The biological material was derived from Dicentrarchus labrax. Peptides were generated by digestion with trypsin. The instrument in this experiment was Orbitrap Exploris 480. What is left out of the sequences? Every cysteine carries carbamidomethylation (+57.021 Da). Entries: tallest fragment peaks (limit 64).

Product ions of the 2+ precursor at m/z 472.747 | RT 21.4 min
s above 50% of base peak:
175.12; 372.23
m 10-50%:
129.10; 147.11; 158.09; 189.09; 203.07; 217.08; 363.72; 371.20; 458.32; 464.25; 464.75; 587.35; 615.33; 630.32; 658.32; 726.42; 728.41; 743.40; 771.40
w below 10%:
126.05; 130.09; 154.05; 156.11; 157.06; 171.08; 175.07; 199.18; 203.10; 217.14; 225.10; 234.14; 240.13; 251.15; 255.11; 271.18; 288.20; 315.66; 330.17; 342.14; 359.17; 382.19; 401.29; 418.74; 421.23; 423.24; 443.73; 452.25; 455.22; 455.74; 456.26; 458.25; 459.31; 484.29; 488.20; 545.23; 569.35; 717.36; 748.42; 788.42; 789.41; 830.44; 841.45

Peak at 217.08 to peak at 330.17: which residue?
gap=113.09; residue=leucine or isoleucine (L/I); residue mass=113.08

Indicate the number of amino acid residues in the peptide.
Residue count: 8.

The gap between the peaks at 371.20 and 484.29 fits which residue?
The observed gap, 113.09, agrees with the residue mass of leucine or isoleucine (L/I), 113.08.

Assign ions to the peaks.
ion	m/z
y1	147.11
y2	234.14
y3	371.20
y4	484.29
y5	615.33
y6	728.41
b2	217.08
b3	330.17
y1-H2O	129.10
y1-NH3	130.09
a2	189.09

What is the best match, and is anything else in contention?
SEIMLHSK
Confidence in the match: confident
Other contenders: none found

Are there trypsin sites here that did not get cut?
The peptide contains none.